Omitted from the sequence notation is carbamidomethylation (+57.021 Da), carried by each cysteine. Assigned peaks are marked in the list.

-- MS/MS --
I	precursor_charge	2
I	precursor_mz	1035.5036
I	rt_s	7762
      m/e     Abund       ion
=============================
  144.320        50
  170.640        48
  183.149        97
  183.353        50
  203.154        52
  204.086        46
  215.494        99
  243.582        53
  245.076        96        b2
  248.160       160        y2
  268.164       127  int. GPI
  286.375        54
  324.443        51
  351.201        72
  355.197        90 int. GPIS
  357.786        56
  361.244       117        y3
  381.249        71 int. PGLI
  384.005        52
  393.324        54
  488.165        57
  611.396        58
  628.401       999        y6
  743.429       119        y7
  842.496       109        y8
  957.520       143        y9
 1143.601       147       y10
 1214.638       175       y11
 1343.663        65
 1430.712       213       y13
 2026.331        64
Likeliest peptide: DEQGPISEAWDVDPGLITK
Reliability: 99%
Elemental formula: C91H140N22O33 | Calculated mass: 2068.9953 Da | Explained intensity: 70% | From protein: Striatin (STRN, A0A671UC45) | Protein's organism: Sparus aurata | Stretches of unproven order: D1-E2, Q3-I6, S7-E8, P14-L16, T18-K19

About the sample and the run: In terms of species, the sample is from Sparus aurata. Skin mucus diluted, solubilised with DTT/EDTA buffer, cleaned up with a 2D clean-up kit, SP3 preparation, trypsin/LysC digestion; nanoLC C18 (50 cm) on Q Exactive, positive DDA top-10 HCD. Experimental condition: material: skin mucus; treatment: hypoxia. The proteins underwent trypsin digestion. Acquired on Q Exactive.